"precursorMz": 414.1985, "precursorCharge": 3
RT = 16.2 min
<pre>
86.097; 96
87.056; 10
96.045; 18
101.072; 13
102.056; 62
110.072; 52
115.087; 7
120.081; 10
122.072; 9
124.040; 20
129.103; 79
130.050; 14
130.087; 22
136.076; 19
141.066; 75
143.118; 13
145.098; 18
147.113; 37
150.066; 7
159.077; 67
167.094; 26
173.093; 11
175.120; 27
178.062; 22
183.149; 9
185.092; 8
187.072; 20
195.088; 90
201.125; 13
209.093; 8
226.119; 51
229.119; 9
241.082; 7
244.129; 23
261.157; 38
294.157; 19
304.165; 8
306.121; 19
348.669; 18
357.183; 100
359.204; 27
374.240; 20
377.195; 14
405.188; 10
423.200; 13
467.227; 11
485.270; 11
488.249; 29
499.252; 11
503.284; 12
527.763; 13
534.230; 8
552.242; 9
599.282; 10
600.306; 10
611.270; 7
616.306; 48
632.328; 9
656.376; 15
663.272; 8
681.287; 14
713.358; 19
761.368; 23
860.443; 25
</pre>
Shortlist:
1. GEGHVEEELNK (confident, 99%)
Monoisotopic mass: 1239.5731 Da | Explained intensity: 43% | Cleavages seen: 9 of 10 | Precursor neutral mass: 1239.574 Da | Order not fixed by the main ion series: G1-E2
What each peak is:
| m/z | ion |
|---|---|
| 86.097 | imm. L/I |
| 87.056 | imm. N |
| 102.056 | imm. E |
| 110.072 | imm. H |
| 129.103 | y1-H2O |
| 130.087 | y1-NH3 |
| 147.113 | y1 |
| 159.077 | a2 |
| 187.072 | b2 |
| 244.129 | y2-NH3 |
| 261.157 | y2 |
| 294.157 | internal-GHV |
| 374.240 | y3 |
| 423.200 | internal-EGHV |
| 485.270 | y4-H2O |
| 499.252 | y8²⁺ |
| 503.284 | y4 |
| 527.763 | y9²⁺ |
| 632.328 | y5 |
| 761.368 | y6 |
| 860.443 | y7 |

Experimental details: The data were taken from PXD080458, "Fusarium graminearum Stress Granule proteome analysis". The sample analysed here came from Fusarium graminearum. Experimental condition: extract: stress granule-enriched fraction. Peptides were generated by digestion with trypsin. Instrument used: Q Exactive.